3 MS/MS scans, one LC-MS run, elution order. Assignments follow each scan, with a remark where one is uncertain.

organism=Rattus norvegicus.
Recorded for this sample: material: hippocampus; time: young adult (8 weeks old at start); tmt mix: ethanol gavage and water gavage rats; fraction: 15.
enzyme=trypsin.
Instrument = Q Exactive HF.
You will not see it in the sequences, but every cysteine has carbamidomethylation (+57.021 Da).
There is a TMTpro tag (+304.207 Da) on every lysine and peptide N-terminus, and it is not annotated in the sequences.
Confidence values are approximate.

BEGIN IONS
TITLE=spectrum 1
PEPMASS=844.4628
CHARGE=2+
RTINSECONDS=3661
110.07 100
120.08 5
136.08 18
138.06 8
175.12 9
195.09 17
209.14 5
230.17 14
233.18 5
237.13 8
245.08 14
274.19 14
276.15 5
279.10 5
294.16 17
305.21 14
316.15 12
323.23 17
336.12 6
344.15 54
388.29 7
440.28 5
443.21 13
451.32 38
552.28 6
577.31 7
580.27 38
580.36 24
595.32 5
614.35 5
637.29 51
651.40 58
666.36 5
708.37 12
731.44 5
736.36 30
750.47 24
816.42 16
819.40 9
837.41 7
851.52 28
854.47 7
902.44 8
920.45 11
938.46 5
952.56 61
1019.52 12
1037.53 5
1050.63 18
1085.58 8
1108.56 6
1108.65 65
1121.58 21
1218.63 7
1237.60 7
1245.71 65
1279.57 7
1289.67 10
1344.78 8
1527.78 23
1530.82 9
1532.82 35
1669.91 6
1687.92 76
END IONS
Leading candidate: CVSGELSAEK
Confidence: 0.70
Not ruled out: something else, probability 0.30
Peaks accounted for: tag ion 305.21; y1 451.32; y2 580.36; y3 651.40; b4 708.37; b5-H2O 819.40; b5 837.41; y5 851.52; b7-H2O 1019.52; b7 1037.53; b8 1108.56; b9 1237.60; parent 1687.92

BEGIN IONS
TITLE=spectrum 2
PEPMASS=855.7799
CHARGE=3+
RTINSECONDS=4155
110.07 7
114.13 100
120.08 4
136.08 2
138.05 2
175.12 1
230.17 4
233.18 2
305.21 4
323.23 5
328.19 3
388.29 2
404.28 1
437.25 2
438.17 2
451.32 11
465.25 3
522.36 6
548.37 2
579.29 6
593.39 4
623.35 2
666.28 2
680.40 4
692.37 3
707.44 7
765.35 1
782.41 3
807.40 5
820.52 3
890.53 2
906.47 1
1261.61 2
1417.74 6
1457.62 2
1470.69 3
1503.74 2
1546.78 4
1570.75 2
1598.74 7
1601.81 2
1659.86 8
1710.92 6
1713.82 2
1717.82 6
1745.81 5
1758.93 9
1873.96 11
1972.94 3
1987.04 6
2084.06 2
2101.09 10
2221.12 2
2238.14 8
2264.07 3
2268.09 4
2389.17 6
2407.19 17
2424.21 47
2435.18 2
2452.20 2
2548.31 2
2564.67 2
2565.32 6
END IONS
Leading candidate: no reliable match

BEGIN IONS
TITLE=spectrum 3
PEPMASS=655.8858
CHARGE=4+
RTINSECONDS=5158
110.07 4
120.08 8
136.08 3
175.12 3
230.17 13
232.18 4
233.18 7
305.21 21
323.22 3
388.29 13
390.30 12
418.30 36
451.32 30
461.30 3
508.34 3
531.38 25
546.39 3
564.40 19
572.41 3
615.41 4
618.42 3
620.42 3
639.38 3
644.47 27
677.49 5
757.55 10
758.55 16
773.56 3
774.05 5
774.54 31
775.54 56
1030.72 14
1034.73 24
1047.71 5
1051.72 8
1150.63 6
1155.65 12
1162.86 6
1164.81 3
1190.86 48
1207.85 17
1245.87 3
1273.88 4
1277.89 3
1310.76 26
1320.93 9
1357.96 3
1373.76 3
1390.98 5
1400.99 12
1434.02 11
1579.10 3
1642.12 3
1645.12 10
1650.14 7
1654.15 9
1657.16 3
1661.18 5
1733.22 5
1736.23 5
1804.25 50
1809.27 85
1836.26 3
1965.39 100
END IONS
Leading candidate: unassigned